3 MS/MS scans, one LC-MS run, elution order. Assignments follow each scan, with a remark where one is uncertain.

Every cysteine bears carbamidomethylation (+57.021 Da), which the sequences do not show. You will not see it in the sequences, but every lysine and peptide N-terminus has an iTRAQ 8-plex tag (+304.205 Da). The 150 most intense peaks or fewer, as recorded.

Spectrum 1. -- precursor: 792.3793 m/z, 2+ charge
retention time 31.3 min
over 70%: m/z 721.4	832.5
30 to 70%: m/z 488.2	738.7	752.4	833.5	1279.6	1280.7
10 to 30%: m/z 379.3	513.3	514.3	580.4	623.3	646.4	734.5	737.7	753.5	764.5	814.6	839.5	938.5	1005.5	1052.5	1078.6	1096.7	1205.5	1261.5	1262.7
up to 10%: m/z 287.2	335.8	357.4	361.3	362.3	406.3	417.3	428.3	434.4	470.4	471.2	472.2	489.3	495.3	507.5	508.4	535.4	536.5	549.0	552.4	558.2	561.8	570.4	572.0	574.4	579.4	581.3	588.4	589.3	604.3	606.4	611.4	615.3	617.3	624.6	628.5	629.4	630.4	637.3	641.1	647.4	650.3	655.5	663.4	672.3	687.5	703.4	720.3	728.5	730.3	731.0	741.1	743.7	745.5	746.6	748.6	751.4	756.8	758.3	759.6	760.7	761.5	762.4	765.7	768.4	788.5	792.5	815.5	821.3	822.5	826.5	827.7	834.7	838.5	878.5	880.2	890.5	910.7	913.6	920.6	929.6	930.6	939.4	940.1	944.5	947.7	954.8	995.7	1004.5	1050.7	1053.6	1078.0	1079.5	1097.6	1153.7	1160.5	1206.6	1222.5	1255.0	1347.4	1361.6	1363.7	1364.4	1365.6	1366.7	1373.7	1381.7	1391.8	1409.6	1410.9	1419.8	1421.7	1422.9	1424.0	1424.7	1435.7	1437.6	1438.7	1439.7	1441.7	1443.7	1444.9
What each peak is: no ion series assigned
Candidates: none found

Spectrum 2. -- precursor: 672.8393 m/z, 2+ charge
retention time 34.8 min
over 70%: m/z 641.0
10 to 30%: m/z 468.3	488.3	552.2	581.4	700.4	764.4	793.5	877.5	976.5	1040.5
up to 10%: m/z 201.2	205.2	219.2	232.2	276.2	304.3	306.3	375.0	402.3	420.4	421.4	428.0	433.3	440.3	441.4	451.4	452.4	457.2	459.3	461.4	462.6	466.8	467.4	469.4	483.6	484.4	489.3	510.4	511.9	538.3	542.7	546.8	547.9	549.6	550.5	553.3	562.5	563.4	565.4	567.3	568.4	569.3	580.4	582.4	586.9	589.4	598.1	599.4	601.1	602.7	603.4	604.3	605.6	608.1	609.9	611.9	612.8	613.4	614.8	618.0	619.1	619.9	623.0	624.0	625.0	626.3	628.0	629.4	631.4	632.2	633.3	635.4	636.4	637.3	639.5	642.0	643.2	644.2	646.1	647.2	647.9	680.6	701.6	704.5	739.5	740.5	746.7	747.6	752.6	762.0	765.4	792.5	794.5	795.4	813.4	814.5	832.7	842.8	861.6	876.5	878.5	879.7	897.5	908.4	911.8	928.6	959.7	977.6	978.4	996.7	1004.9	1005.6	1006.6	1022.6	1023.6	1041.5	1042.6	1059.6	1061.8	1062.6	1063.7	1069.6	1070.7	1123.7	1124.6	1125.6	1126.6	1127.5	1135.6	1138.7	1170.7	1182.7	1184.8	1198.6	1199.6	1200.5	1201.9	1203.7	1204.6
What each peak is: 276.2 [y2] | 552.2 [y4] | 764.4 [y6] | 877.5 [y7] | 468.3 [b1] | 581.4 [b2] | 793.5 [b4] | 1069.6 [b6] | 440.3 [a1] | 469.4 [b1 iso1] | 553.3 [y4 iso1] | 582.4 [b2 iso1] | 765.4 [y6 iso1] | 794.5 [b4 iso1] | 878.5 [y7 iso1] | 1070.7 [b6 iso1]
Candidates: {"YIPDM(+15.99)ETR": "45%", "something unlisted": "55%"}

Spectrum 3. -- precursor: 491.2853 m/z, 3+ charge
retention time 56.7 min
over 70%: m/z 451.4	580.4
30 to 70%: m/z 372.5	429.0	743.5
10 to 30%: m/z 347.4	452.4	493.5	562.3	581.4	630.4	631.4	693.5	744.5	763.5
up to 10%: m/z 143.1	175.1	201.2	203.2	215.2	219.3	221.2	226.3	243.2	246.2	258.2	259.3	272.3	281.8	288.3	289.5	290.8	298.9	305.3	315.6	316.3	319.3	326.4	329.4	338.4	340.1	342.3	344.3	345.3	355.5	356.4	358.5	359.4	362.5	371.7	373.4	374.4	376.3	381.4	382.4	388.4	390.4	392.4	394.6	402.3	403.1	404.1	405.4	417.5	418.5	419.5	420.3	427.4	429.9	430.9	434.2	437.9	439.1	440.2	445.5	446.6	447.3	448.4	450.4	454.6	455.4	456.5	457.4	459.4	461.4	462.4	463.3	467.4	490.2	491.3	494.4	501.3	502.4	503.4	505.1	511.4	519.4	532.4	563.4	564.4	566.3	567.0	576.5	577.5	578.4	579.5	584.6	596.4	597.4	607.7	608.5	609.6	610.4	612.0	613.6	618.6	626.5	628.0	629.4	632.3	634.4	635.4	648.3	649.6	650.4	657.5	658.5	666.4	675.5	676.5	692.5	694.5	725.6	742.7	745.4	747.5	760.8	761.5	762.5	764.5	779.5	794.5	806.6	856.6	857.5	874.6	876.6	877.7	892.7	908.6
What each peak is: 451.4 [y1] | 779.5 [y4] | 392.4 [b1] | 693.5 [b4] | 347.4 [b4++] | 511.4 [b7++] | 761.5 [y4-H2O] | 290.8 [y2++ or b3++] | 562.3 [b3-H2O or y2-H2O] | 580.4 [y2 or b3] | 452.4 [y1 iso1] | 694.5 [b4 iso1] | 762.5 [y4-H2O iso1]
Candidates: {"SGMLQAEK": "35%", "something unlisted": "65%"}

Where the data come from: Sample: Rattus rattus. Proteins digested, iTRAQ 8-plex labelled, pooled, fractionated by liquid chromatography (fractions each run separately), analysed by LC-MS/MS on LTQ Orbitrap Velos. Experimental condition: material: INS-1E insulinoma cells; strain: INS-1E. Proteins were cut into peptides with trypsin. These are CID spectra acquired on LTQ Orbitrap Velos. Low-resolution MS/MS; allow 0.5 m/z on fragment masses.